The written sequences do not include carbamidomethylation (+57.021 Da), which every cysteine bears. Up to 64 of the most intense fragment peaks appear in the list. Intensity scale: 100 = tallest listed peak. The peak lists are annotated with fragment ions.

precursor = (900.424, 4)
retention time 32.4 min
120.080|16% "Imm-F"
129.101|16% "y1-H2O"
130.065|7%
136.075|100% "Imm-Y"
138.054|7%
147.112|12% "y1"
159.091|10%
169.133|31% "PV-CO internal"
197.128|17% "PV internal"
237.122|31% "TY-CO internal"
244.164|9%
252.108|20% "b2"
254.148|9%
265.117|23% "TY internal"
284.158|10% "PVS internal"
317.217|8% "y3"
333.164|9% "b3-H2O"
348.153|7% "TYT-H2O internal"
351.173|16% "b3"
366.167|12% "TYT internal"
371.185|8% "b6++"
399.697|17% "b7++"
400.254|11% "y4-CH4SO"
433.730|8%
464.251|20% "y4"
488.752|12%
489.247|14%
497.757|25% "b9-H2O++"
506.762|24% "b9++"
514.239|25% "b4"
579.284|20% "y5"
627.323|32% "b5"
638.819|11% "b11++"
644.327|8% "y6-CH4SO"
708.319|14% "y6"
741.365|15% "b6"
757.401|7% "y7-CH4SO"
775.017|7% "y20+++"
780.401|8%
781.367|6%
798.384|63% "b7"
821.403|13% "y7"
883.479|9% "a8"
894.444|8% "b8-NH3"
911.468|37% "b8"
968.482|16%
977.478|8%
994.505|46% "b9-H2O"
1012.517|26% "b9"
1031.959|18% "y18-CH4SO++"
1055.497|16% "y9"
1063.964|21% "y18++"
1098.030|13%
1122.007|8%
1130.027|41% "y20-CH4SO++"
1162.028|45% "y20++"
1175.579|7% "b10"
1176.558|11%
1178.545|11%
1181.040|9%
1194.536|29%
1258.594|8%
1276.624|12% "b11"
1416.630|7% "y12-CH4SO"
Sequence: HNVYINGITYTPVSSTNEKDM(+15.99)YSFLEDM(+15.99)GLK, probability 0.99
Elemental formula: C158H240N38O54S2 | Monoisotopic mass: 3597.6644 Da | Protein match: Alpha-2-macroglobulin (A2M, P01023) | Position in protein: 646-676 | Observed mass: 3597.667 Da

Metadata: The specimen is from Homo sapiens. Sample conditions: material: cord blood serum; clinical group: HLA-conferred type 1 diabetes risk; time: birth. Protease: trypsin. Data were collected with HCD fragmentation on Q Exactive HF.